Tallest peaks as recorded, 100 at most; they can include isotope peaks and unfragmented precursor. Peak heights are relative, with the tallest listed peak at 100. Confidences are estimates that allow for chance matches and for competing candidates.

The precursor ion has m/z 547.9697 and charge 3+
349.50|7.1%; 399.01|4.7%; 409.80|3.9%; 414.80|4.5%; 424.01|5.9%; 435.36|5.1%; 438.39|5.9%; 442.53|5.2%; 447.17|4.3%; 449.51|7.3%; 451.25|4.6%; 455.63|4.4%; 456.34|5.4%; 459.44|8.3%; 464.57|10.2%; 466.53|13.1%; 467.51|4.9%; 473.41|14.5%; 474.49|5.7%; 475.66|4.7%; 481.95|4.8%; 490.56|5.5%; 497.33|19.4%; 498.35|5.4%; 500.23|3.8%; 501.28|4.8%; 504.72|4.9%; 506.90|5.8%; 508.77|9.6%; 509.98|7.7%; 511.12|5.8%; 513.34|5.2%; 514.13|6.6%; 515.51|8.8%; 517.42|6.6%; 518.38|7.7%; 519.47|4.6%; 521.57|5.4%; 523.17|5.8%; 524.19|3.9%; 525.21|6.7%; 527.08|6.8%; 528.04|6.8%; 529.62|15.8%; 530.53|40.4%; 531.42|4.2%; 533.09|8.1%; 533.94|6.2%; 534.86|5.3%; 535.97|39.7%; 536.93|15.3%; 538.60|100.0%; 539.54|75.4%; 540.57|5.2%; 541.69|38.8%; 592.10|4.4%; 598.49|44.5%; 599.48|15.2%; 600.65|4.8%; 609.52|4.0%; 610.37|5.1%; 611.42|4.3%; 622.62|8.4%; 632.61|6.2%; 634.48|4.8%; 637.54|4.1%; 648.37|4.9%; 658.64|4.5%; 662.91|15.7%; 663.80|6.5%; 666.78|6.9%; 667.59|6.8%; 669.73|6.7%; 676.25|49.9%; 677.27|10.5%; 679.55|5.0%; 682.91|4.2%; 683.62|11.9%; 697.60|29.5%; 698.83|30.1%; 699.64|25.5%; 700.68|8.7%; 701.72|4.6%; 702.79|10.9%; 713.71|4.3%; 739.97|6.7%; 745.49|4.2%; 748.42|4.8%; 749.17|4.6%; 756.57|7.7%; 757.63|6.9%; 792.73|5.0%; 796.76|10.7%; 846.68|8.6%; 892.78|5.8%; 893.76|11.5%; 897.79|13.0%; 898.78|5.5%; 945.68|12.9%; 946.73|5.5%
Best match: YKDQPLTVVGVHSAK
Est. probability: 99%
Close rivals: n/a
Modified residues: none; Chemical formula: C74H120N20O22; Error: -0.8 ppm; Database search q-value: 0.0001; Neutral mass: 1640.887 Da; Residues the ladder does not order: Y1-K2, D3-P5, H12-K15
Ion assignments: 442.53 (y4+), 464.57 (b8-H2O++), 473.41 (b8++), 541.69 (y5+), 598.49 (y6+), 599.48 (y6+ iso1), 632.61 (b5+), 676.25 (y13++), 697.60 (y7+), 796.76 (y8+), 846.68 (b7+), 897.79 (y9+), 898.78 (y9+ iso1), 945.68 (b8+), 946.73 (b8+ iso1)

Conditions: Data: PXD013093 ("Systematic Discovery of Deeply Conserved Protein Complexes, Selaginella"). organism=Selaginella moellendorffii. Sample details: run type: fraction series; material: green tissue; extract: native protein extract, size exclusion chromatography; fraction: SEC fraction 20. Protein cleavage by trypsin. The peptides were measured on Orbitrap Fusion Lumos. Expect fragment mass errors of up to 0.5 m/z.